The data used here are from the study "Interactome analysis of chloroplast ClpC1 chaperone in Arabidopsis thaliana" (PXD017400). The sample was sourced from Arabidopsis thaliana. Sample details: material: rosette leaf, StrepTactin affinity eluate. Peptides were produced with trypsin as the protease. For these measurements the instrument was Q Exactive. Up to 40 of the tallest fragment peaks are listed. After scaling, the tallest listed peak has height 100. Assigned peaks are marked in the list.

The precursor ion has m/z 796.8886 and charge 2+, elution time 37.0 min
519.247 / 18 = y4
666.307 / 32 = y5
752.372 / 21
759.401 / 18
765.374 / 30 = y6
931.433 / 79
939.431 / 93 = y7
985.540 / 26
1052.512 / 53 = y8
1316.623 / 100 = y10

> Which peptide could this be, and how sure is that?
YLYTLC[+71.0371]VFDQEK (90%)